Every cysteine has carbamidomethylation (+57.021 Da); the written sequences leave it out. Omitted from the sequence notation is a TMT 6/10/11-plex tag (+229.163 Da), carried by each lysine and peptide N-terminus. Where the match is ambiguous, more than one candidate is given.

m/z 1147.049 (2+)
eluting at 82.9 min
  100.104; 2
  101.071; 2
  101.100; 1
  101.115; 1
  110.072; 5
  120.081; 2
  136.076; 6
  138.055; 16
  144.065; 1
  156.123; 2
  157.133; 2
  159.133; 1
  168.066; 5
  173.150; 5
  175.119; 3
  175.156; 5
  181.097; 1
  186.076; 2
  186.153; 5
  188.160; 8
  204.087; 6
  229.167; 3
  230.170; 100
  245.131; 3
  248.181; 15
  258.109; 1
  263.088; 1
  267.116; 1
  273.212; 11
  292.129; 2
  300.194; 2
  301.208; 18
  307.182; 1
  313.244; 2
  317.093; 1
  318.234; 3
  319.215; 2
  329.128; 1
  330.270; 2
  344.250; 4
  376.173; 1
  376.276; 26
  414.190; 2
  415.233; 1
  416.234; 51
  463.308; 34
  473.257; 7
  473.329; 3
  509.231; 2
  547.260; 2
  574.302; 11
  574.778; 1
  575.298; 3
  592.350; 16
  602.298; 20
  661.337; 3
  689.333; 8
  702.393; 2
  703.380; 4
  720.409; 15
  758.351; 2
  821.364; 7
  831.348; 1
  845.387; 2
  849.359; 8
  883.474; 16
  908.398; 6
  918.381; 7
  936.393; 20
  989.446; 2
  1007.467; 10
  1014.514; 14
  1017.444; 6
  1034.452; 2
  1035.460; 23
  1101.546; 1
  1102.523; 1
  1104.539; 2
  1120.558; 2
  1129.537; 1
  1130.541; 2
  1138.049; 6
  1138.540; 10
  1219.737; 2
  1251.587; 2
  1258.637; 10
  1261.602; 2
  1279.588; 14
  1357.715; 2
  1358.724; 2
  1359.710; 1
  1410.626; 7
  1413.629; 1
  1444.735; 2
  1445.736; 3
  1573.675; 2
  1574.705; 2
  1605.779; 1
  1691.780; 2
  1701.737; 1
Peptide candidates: {"ADGESCSVLMMYQESK": "confident, 99%"}
Mods: only the fixed ones
Matched intensity: 77%
Bonds covered: 14 of 15
Protein: Antithrombin-III (SERPINC1, P41361)
Species: Bos taurus
Precursor neutral mass: 2292.083 Da
Matched peaks:
230.170  cleaved tag
416.234  b2
463.308  y2
376.276  y1
1035.460  b8
936.393  b7
602.298  b4
301.208  b1
883.474  y5
592.350  y3
720.409  y4
1279.588  b10
1014.514  y6
574.302  a4
273.212  a1
1138.540  precursor-NH3^2
1007.467  a8
1258.637  y8
849.359  b6
689.333  b5
821.364  a6
918.381  b7-H2O
1410.626  b11
473.257  b3
908.398  a7
1017.444  b8-H2O
136.076  Imm-Y
1138.049  precursor-H2O^2
703.380  y4-NH3
661.337  a5
245.131  internal LM
1445.736  y10 isotope
1444.735  y10
292.129  internal YQ
1358.724  y9 isotope
702.393  y4-H2O
1357.715  y9
1251.587  a10
1130.541  b9-H2O
300.194  internal SVL
101.071  Imm-Q
376.173  internal LMM
831.348  b6-H2O
258.109  internal QE
263.088  internal MM
1701.737  b13

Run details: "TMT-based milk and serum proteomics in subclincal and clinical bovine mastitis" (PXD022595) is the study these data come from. Organism of origin: Bos taurus. Experimental condition: material: serum. Protease for the digest: trypsin. Mass spectrometer: Q Exactive.